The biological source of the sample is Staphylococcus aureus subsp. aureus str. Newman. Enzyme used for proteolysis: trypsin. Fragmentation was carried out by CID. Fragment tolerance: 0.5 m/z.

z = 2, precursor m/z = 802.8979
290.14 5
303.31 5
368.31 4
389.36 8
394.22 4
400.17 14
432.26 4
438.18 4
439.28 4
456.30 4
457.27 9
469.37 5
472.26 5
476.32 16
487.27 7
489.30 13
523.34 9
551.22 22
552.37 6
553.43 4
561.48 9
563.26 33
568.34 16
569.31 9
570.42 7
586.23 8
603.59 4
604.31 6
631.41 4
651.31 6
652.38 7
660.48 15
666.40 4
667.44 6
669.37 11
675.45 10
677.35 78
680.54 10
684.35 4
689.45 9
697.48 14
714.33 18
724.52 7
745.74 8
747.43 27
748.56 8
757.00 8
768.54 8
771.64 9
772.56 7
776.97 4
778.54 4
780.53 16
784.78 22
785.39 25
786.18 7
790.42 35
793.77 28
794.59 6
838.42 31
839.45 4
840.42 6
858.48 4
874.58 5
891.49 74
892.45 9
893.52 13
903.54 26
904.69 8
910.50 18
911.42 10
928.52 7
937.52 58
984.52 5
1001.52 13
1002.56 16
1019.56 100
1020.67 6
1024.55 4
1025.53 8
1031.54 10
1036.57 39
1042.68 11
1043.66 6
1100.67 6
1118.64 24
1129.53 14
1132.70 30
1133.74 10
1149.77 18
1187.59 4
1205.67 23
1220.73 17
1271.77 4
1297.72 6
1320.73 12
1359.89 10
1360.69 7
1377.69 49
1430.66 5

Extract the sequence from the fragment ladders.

The neutral mass calculated from the precursor m/z 802.8979 and charge 2+ is 1603.781 Da.

y series, C-terminal end first, starting from the mass of water plus a proton (19.018):
y2 290.14: +271.12 = a gap consistent with D + R
y3 389.36: +99.22 = V
y4 476.32: +86.96 = S
y5 563.26: +86.94 = S
y6 677.35: +114.09 = N
y7 790.42: +113.07 = L/I
y8 891.49: +101.07 = T
y9 1019.56: +128.07 = K/Q
y10 1118.64: +99.08 = V
y11 1205.67: +87.03 = S
y12 1320.73: +115.06 = D
y13 1377.69: +56.96 = G
Last y ion to whole peptide (MH+): 227.10 = a gap consistent with A + R, or K/Q + V, or L/I + N

From the N-terminus, the b series, with one proton (1.007) as its origin:
b 400.17: +399.16 = a gap (residues unknown)
b 487.27: +87.10 = S
b 586.23: +98.96 = V
b 714.33: +128.10 = K/Q
b 928.52: +214.19 = a gap consistent with D + V, or L/I + T
b 1042.68: +114.16 = N
b 1129.53: +86.85 = S
b 1430.66: +301.13 = a gap consistent with D + W
What remains between the final b ion and the whole peptide (MH+, less water)? 156.12 = R

Across the two ladders, b 1430.66 to the complement of y 290.14: 115.00 = D

Combined: <gap 227.10>GDSV(K/Q)TLNSSVDR. These steps give only the mass of each gap. Each L may be isoleucine.

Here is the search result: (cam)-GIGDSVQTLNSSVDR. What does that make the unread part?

- (cam)-GI: calculated 227.127, observed 227.10
Peptide mass: 1603.780 Da (calculated).

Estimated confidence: good
Assigned peaks: 290.14 = y2 | 389.36 = y3 | 400.17 = b4 | 469.37 = b5-H2O | 476.32 = y4 | 487.27 = b5 | 563.26 = y5 | 568.34 = b6-H2O | 586.23 = b6 | 677.35 = y6 | 680.54 = y13-H2O^2 | 689.45 = y13^2 | 714.33 = b7 | 790.42 = y7 | 793.77 = prec-H2O^2 | 891.49 = y8 | 892.45 = y8 M+1 | 910.50 = b9-H2O | 928.52 = b9 | 1001.52 = y9-H2O | 1019.56 = y9 | 1020.67 = y9 M+1 | 1024.55 = b10-H2O | 1025.53 = b10-NH3 | 1042.68 = b10 | 1043.66 = b10 M+1 | 1100.67 = y10-H2O | 1118.64 = y10 | 1129.53 = b11 | 1187.59 = y11-H2O | 1205.67 = y11 | 1297.72 = b13-H2O | 1320.73 = y12 | 1377.69 = y13 | 1430.66 = b14